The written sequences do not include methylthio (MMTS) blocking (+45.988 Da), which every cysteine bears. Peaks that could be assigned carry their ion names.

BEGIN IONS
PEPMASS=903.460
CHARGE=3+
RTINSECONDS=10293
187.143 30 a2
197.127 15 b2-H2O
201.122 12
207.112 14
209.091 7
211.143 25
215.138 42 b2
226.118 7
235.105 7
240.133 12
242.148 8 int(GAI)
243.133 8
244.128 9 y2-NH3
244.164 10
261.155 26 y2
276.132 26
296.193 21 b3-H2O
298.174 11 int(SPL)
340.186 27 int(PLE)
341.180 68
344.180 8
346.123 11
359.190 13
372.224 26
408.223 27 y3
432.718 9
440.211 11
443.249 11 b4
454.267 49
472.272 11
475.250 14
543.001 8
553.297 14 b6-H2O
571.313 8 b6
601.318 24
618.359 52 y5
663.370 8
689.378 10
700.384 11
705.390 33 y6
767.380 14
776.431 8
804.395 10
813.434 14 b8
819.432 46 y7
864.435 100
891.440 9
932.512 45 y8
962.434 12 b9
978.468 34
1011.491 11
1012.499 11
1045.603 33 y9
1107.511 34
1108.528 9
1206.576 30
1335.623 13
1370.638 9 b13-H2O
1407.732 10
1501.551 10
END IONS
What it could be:
1) LTVEGAIECPLESFQLLNSPLFNK (99%)
Elemental formula: C122H194N28O37S2
Calculated monoisotopic mass: 2707.3601 Da
Matched intensity: 41%
Cleavages seen: 12 of 23
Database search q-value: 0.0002
Taxon: Saccharomyces cerevisiae

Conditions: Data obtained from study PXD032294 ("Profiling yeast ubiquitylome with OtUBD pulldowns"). Organism of origin: Saccharomyces cerevisiae. Sample details: material: whole cell lysate, affinity pulldown eluate; medium: YPD; time: mid-exponential phase. Digest: trypsin. MS instrument: Q Exactive.